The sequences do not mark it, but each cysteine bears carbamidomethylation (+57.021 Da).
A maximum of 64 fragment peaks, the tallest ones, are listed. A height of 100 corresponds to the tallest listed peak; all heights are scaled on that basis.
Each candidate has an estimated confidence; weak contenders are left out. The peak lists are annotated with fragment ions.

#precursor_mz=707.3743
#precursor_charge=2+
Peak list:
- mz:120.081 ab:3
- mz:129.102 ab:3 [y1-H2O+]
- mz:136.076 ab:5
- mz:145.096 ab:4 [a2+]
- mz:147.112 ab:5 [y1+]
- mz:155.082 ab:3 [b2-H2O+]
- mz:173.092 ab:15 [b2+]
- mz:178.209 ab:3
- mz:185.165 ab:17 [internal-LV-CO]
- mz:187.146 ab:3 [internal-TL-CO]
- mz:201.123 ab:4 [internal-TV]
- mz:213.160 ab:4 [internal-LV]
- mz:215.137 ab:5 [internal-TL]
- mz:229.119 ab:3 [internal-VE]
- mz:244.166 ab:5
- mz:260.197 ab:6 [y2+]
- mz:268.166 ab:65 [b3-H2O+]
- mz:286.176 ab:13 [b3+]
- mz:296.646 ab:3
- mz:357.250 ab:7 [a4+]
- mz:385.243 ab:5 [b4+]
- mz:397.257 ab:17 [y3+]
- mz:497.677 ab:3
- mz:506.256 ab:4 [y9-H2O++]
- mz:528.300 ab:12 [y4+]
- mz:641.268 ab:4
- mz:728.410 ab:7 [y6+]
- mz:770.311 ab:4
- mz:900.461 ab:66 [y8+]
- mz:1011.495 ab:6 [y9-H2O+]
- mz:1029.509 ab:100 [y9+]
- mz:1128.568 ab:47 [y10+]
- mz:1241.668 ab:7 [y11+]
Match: ATLVEGDTVMHLK
How sure: very high, 99%
Could also be: n/a
PTMs: none; Elemental formula: C61H104N16O20S; Intensity explained: 93%; Bond coverage: 9 of 12; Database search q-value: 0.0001

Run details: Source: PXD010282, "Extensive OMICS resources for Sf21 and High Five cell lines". The study's record names Spodoptera frugiperda and Trichoplusia ni. Recorded for this sample: strain: High Five; material: cells; extract: tryptic peptides, high pH reversed-phase prefractionated; method: MaxQuant Andromeda peak list, HCD FTMS. enzyme=trypsin. Peaks come from MaxQuant's processed lists, in which most multiply charged fragments are given as 1+.